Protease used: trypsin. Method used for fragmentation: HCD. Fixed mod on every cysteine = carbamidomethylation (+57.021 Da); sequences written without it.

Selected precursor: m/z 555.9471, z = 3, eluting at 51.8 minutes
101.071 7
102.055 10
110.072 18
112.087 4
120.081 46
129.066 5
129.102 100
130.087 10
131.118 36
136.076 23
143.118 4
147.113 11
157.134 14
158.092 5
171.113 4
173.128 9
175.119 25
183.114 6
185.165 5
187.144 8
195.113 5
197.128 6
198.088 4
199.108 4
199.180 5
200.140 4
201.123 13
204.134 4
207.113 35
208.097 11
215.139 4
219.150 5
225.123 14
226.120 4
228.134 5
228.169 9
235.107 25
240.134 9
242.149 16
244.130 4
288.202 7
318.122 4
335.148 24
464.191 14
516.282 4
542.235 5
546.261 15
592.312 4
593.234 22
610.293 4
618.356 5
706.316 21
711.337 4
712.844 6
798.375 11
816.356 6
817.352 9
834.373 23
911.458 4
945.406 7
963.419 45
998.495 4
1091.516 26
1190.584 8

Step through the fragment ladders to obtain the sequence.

From precursor m/z 555.9471 and charge 3+, the neutral mass comes to 1664.819 Da.

y ladder, read from the C-terminal end, beginning with water plus a proton (19.018):
y1 175.119: +156.101 = R
y2 335.148: +160.029 = C(+57.02)
y3 464.191: +129.043 = E
y4 593.234: +129.043 = E
y5 706.316: +113.082 = L/I
y6 834.373: +128.057 = Q
y7 963.419: +129.046 = E
y8 1091.516: +128.097 = K
y9 1190.584: +99.068 = V
Gap between the last y ion and the whole peptide (MH+): 475.24 = a stretch that the mass alone does not identify

Result: [475.24 Da]VKEQLEECR, incomplete where a mass is shown. Any L could be I.

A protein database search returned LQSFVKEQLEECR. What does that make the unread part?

Gap 475.24 -> LQSF (475.243)
The peptide's calculated mass is 1664.819 Da.

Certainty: 99%
Peak labels:
Imm-F 120.08
y7 963.42
int. SF-CO 207.11
y8 1091.52
y1 175.12
int. SF 235.11
y2 335.15
y6 834.37
y4 593.23
y5 706.32
b2 242.15
y8++ 546.26
y3 464.19
b2-NH3 225.12
Imm-E 102.06
int. VK 228.17
y6-NH3 817.35
y9 1190.58
Imm-Q 101.07
y7-H2O 945.41
y6-H2O 816.36
y11++ 712.84
y1-NH3 158.09
y2-NH3 318.12
Imm-R-NH3 112.09